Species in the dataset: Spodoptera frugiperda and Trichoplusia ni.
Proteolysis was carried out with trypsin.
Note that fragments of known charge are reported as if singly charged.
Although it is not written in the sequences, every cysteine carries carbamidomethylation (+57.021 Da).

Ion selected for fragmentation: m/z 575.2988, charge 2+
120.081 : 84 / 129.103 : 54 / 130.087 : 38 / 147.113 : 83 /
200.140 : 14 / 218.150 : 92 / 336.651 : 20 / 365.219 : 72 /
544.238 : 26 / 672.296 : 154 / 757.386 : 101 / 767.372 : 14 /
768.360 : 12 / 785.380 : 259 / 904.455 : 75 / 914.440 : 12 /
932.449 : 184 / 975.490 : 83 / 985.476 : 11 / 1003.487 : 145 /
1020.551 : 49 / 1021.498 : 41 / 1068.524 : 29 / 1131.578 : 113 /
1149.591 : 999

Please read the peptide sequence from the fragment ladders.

The precursor is at m/z 575.2988, its charge is 2+, and its neutral mass is 1148.583 Da.

Stepping through the y ions from the C-terminus, beginning from water plus a proton (19.018):
y1 147.113: +128.095 = K
y2 218.150: +71.037 = A
y3 365.219: +147.069 = F
y? 1020.551: +655.332 = an unresolved gap
Last y -> MH+ (whole peptide): 129.04 = E

For the b series, read from the N-terminus and start from a proton (1.007):
b? 544.238: +543.231 = an unresolved gap
b? 672.296: +128.058 = Q
b? 785.380: +113.084 = L/I
b? 932.449: +147.069 = F
b? 1003.487: +71.038 = A
Interval from the last b ion to the full peptide (MH+ less H2O): 128.09 = K

From b 544.238, y 1020.551 and the neutral mass: 414.19 = an unresolved gap

These singly charged ions give only part of the sequence: E[414.19]QLFAK. Each L may be isoleucine.

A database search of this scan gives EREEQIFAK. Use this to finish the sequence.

The gap of 414.19 is REE, calculated 414.186.
The peptide's calculated mass is 1148.583 Da.

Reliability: firm
Fragment assignments: 120.081 = immonium F | 129.103 = y1-H2O | 130.087 = y1-NH3 | 147.113 = y1 | 200.140 = y2-H2O | 218.150 = y2 | 336.651 = b5^2+ | 365.219 = y3 | 544.238 = b4 | 672.296 = b5 | 757.386 = a6 | 767.372 = b6-H2O | 768.360 = b6-NH3 | 785.380 = b6 | 904.455 = a7 | 914.440 = b7-H2O | 932.449 = b7 | 975.490 = a8 | 985.476 = b8-H2O | 1003.487 = b8 | 1020.551 = y8 | 1149.591 = parent